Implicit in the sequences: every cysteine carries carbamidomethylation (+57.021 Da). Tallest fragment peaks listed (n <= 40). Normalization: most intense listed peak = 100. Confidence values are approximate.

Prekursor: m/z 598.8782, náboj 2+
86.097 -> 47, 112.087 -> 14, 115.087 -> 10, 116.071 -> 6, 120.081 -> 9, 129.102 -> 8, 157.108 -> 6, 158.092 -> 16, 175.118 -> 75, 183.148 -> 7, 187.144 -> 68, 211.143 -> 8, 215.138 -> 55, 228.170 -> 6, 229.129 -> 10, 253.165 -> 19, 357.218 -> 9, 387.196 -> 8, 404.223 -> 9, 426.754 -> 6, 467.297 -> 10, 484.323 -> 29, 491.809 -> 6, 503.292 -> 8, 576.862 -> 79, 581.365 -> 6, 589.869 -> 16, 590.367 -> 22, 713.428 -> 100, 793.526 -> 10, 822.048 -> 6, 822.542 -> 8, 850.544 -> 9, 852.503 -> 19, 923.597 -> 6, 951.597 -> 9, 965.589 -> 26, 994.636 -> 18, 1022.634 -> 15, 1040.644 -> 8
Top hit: TLLRPLVGTAR
Est. probability: 99%
Modifications: none
Chemical formula: C53H97N17O14
Calculated monoisotopic mass: 1195.7401 Da
Precursor error: +1.5 ppm
Explained intensity: 80%
Measured neutral mass: 1195.742 Da
Peptide ends: one end was not made by the enzyme
Order taken from the database: T1-L2, L3-R4, P5-L6
Peak annotations:
713.428	y7
175.118	y1
187.144	a2
215.138	b2
86.097	imm(L/I)
484.323	b4
965.589	y9-NH3
590.367	p-NH3++
852.503	y8-NH3
994.636	a10
158.092	y1-NH3
589.869	p-H2O++
1022.634	b10
112.087	imm(R-NH3)
229.129	y2-NH3
793.526	b7
467.297	b4-NH3
404.223	y4
951.597	b9
357.218	y7++
850.544	b8
211.143	internal PL
387.196	y4-NH3
503.292	y5
183.148	internal PL-CO
491.809	y9++
426.754	y8-NH3++
157.108	y1-H2O
923.597	a9

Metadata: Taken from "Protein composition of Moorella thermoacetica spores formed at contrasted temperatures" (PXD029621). This one is from Moorella thermoacetica ATCC 39073. Digestion protease: trypsin. The spectra come from Exactive Plus, and fragmentation was by HCD.